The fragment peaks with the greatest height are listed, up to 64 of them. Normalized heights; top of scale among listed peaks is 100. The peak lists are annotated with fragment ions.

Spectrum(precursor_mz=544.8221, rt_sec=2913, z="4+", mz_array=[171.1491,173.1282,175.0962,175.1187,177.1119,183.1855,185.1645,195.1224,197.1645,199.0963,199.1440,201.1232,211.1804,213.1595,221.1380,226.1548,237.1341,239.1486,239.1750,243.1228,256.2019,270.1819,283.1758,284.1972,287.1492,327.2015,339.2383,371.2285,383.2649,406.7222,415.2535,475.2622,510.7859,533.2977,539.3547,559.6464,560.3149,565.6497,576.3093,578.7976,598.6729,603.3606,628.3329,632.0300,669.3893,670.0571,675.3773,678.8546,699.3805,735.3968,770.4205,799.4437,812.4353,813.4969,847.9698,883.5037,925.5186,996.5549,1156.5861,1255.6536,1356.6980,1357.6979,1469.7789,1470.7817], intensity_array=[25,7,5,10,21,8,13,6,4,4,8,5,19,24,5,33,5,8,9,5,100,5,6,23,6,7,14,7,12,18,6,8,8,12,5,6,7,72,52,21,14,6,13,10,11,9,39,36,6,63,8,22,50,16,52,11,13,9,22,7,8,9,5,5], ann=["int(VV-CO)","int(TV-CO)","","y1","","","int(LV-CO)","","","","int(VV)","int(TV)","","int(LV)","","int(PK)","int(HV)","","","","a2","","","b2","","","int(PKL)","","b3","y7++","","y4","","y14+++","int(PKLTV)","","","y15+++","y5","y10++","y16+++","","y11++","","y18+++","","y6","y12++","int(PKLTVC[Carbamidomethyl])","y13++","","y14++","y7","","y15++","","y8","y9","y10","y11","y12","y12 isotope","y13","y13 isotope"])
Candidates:
1) [Carbamidomethyl]-LLVVPKLTVC[Carbamidomethyl]ALHVTQTAR [moderate]
Neutral mass: 2175.259 Da

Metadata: The sample derives from Drosophila melanogaster. The sample: material: ovary; extract: streptavidin-enriched biotinylated peptides. Digest: trypsin. MS instrument: Orbitrap Eclipse | fragmentation: HCD.